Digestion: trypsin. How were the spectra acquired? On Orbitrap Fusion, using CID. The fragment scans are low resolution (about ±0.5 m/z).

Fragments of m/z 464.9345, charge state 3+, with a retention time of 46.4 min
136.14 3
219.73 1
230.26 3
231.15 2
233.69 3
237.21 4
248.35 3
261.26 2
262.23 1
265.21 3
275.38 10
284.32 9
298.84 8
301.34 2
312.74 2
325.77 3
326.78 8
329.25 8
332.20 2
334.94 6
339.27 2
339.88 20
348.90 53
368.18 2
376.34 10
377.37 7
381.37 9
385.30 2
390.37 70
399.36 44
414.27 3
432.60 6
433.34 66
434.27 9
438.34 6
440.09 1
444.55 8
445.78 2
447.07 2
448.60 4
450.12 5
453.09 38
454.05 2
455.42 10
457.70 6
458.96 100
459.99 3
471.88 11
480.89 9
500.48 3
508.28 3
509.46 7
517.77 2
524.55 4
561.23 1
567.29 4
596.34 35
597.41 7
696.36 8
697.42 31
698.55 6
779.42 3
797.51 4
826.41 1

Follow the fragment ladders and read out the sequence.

With m/z 464.9345 and charge 3+, the precursor has a neutral mass of 1391.782 Da.

The y-ion series, read from the C-terminus, with a start of 19.018 (water plus a proton):
y1 376.34: +357.32 = K(+229.16)
y2 433.34: +57.00 = G
y3 596.34: +163.00 = Y
y4 697.42: +101.08 = T
What is left from the last y ion to MH+: 695.37 = a stretch that the mass alone does not identify

b ladder (N-terminus first), start = proton (1.007):
b1 329.25: +328.24 = V with the terminal +229.16
b3 567.29: +238.04 = possibly H + T (order not shown)
b4 696.36: +129.07 = E
b5 797.51: +101.15 = T
From the last b ion to the whole peptide (MH+, less water): 577.27 = a stretch that the mass alone does not identify

Partial sequence: (tmt)-V<238.04>ETYGK(tmt).

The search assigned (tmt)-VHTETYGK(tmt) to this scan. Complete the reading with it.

HT weighs 238.107, for the gap of 238.04.
Peptide mass: 1391.781 Da (calculated).

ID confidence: secure
Fragment ions: 458.96 = parent-H2O^3+, 390.37 = b5-H2O^2+, 433.34 = y2, 348.90 = b4^2+, 399.36 = b5^2+, 596.34 = y3, 697.42 = y4, 339.88 = b4-H2O^2+, 471.88 = b6-H2O^2+, 376.34 = y1, 455.42 = y6-H2O^2+, 275.38 = b3-H2O^2+, 480.89 = b6^2+, 284.32 = b3^2+, 434.27 = y2 iso1, 696.36 = b4, 329.25 = b1, 597.41 = y3 iso1, 509.46 = b7^2+, 698.55 = y4 iso1, 438.34 = a2, 797.51 = b5, 567.29 = b3, 779.42 = b5-H2O, 233.69 = b2^2+, 136.14 = immonium Y, 301.34 = a1